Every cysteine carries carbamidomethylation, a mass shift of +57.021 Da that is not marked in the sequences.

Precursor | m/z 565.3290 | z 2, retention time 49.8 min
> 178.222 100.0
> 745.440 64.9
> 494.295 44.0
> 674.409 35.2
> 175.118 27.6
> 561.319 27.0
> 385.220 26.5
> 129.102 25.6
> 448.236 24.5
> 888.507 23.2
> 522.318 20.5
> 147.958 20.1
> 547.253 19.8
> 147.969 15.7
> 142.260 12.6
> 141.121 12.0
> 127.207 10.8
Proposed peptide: AAK(gg)ALLAMAR
Confidence in the match: 99%
Modifications: a diglycine remnant of ubiquitin on K3 | Formula: C48H88N16O13S | Calculated mass: 1128.6437 Da | Error: -0.3 ppm | Species: Homo sapiens | Residues whose order the peaks leave open: A7-A9
Labelled peaks: 175.12 = y1 | 385.22 = b3 | 448.24 = y4 | 494.30 = y8 2+ | 561.32 = y5 | 674.41 = y6 | 745.44 = y7

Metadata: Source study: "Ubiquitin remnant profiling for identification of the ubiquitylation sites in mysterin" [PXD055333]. The sample was prepared from Homo sapiens. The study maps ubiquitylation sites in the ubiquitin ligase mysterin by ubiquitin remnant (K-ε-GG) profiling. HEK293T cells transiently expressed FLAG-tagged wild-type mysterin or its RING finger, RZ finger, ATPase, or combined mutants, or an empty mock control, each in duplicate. HEK293T lysates trypsin-digested; K-ε-GG ubiquitin remnant peptides enriched (PTMScan kit); EASY-nLC 1200 C18 120-min gradient; Orbitrap Fusion Lumos DDA, HCD 30%. Sample conditions: strain: HEK293T; material: cells; genotype: mysterin RING finger and RZ finger mutant (H4014N/H4509A) overexpression; extract: K-ε-GG ubiquitin remnant peptide enrichment. Protein cleavage by trypsin. Spectra were recorded on Orbitrap Fusion Lumos using HCD fragmentation.